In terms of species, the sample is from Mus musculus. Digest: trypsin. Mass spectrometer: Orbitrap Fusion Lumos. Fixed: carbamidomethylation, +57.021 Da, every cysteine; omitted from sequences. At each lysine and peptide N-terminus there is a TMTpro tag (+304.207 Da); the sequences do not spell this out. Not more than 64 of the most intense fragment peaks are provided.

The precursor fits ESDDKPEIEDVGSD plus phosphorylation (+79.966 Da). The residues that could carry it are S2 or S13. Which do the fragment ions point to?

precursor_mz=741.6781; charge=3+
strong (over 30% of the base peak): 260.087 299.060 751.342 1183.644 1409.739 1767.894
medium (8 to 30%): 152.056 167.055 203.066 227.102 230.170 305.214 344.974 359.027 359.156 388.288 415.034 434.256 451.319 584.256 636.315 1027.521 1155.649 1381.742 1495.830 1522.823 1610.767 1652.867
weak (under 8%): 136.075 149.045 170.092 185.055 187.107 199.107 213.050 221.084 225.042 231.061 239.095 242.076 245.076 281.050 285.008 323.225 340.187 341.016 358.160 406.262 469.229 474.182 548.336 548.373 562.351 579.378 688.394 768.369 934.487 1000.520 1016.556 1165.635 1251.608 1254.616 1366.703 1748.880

The modification sits at S13, so the peptide is ESDDKPEIEDVGS[+79.9663]D. Putting the modification on S13 matches b4+ at 751.342, b5+ at 1183.644 and b7+ at 1409.739; putting it on S2 does not.

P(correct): 99%
What each peak is:
199.107	internal PE-CO
203.066	y2-H3PO4+
227.102	internal PE
231.061	internal DD
245.076	internal ED
260.087	y3-H3PO4+
305.214	tag ion
340.187	internal PEI
358.160	internal IED
359.156	y4-H3PO4+
406.262	a1+
434.256	b1+
469.229	internal PEIE
474.182	y5-H3PO4+
548.336	internal DK
584.256	internal PEIED
636.315	b3+
751.342	b4+
1155.649	a5+
1165.635	b5-H2O+
1183.644	b5+
1381.742	a7+
1409.739	b7+
1522.823	b8+
1748.880	b10-H2O+